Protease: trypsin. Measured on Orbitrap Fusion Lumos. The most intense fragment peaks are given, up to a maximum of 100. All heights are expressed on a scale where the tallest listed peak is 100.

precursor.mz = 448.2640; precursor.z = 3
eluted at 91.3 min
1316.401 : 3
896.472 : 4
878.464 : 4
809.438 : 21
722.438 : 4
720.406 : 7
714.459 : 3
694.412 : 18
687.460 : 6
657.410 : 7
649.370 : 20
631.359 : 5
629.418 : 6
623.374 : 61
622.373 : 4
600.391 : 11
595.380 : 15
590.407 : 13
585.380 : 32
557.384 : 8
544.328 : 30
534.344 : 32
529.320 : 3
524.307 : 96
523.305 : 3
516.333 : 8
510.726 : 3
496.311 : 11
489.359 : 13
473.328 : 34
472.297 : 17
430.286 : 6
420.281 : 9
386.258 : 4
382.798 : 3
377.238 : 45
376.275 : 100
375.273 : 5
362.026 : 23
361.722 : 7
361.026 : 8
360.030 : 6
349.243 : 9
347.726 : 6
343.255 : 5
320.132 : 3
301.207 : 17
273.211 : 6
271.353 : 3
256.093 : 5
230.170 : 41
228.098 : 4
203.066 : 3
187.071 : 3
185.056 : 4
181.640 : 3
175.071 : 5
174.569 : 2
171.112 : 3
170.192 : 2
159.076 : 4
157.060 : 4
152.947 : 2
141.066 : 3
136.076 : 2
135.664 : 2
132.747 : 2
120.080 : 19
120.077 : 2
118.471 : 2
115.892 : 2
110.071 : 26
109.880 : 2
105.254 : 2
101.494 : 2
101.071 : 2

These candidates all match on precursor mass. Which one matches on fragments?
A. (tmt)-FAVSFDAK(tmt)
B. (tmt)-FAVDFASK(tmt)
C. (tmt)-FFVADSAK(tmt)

The peptide is (tmt)-FFVADSAK(tmt) (C).

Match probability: 99%
Fragment assignments: immonium F at 120.08 | internal-SA-H2O at 141.07 | internal-SA at 159.08 | internal-VA at 171.11 | internal-DS-CO at 175.07 | internal-DS-H2O at 185.06 | internal-AD at 187.07 | internal-DS at 203.07 | tag ion at 230.17 | a1 at 349.24 | y1 at 376.28 | b1 at 377.24 | y2-NH3 at 430.29 | a2 at 496.31 | y3-H2O at 516.33 | b2 at 524.31 | y3 at 534.34 | a3 at 595.38 | b3 at 623.37 | y4-H2O at 631.36 | y4 at 649.37 | b4 at 694.41 | y5 at 720.41 | b5 at 809.44 | b6-H2O at 878.46 | b6 at 896.47